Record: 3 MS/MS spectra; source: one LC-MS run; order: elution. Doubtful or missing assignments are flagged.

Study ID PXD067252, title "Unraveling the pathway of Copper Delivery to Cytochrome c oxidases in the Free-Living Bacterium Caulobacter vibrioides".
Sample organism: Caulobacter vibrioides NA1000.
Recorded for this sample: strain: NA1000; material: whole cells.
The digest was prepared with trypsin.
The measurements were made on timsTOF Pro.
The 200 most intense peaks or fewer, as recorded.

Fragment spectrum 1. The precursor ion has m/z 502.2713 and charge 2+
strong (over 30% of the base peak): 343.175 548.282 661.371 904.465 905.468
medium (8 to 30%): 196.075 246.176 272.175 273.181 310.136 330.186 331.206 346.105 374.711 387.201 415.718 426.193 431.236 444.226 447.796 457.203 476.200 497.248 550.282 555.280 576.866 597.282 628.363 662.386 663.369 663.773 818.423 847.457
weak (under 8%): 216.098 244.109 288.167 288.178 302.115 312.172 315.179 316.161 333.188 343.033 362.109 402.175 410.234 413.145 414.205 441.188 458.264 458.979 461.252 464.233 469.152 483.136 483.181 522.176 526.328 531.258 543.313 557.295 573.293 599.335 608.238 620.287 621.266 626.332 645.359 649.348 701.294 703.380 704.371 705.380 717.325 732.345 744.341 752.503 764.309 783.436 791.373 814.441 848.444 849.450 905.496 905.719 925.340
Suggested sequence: unassigned

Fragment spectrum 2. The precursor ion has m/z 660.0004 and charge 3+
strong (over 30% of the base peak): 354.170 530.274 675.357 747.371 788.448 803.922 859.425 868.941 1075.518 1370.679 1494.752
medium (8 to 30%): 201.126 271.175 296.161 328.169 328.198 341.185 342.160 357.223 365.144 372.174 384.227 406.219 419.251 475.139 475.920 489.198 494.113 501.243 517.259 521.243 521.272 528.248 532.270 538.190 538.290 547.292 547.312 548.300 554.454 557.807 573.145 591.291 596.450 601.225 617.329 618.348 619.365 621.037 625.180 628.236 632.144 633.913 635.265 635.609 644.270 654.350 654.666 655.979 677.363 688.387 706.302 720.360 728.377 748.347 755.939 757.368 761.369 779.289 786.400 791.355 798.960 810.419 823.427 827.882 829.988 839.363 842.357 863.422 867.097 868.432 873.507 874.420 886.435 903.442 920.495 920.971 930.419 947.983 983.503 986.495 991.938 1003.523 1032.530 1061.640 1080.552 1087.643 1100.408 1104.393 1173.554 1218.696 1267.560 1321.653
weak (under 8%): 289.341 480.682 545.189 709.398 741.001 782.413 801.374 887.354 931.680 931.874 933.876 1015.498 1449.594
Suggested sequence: no peptide assigned

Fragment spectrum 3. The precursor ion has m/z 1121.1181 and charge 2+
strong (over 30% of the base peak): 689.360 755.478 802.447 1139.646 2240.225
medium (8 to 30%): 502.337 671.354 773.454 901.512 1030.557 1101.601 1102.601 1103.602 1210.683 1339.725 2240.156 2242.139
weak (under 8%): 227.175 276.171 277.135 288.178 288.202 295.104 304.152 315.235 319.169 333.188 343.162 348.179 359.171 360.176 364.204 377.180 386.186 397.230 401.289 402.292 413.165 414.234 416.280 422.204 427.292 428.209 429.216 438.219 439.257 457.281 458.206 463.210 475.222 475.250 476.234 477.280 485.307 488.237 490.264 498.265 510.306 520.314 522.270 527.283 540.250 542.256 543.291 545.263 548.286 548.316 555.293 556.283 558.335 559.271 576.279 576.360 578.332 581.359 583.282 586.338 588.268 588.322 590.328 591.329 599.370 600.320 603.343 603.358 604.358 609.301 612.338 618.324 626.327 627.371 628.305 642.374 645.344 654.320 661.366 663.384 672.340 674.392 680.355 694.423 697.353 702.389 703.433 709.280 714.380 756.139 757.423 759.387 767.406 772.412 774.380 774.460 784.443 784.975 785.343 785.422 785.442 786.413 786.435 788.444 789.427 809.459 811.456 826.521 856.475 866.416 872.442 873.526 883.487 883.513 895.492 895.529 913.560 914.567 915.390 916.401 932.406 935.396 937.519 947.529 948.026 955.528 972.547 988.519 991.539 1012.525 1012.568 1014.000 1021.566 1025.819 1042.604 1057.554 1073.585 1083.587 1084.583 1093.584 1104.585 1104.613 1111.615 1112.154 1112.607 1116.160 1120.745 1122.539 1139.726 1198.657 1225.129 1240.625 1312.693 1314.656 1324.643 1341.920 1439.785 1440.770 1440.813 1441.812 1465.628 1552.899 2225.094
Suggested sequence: unassigned
Seems to contain ions of: AQFQTLIVEAPESAPGVTLIR (2+), giving y2 288.202 | y3 401.289 | y4 502.337 | b5 576.279 | b6 689.360 | y7 755.478 | b7 802.447 | b8 901.512 | b9 1030.557 | b10 1101.601 | y11 1139.646 | y12 1210.683 | y13 1339.725